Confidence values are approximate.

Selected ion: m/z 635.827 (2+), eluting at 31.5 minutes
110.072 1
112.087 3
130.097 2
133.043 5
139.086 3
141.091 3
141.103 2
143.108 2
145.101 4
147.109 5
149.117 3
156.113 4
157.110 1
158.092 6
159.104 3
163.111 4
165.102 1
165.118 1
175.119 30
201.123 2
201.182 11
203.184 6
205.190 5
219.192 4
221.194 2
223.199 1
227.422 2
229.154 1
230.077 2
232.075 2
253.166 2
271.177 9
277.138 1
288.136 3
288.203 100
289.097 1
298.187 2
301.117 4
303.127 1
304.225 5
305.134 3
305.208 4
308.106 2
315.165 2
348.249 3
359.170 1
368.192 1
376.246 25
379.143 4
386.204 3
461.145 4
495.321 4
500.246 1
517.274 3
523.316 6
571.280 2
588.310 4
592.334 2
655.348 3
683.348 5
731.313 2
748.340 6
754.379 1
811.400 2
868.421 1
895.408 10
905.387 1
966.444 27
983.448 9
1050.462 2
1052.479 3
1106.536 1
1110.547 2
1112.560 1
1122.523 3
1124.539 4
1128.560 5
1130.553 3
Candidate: (itraq8)-AFC(cam)AGGDIR, 0.99
PTMs: an iTRAQ 8-plex tag on the N-terminus and carbamidomethylation on C3
Calculated mass: 1269.6443 Da
Share of listed intensity explained: 62%
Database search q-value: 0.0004
Protein match: 3-hydroxyisobutyryl-CoA hydrolase (HIBCH, A0A452FTN3)
Residues: 93-101
Species: Capra hircus
Fragment annotation:
  112.087 Imm-R-NH3
  133.043 Imm-C(cam)
  157.110 y1-H2O
  158.092 y1-NH3
  175.119 y1
  230.077 internal GGD
  232.075 internal C(cam)A
  271.177 y2-NH3
  288.203 y2
  289.097 internal C(cam)AG
  308.106 internal FC(cam)
  348.249 a1
  376.246 b1
  379.143 internal FC(cam)A
  386.204 y3-NH3
  495.321 a2
  500.246 y5-NH3
  517.274 y5
  523.316 b2
  571.280 y6-NH3
  588.310 y6
  655.348 a3
  683.348 b3
  731.313 y7-NH3
  748.340 y7
  754.379 b4
  811.400 b5
  868.421 b6
  895.408 y8
  983.448 b7

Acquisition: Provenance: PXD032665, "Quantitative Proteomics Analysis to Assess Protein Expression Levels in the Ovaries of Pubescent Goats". The sample was sourced from Capra hircus. The sample: strain: Anhui white goat; material: ovary; itraq mix: prepubertal and pubertal ovaries. Proteins were subjected to digestion with trypsin. Recorded on Q Exactive HF.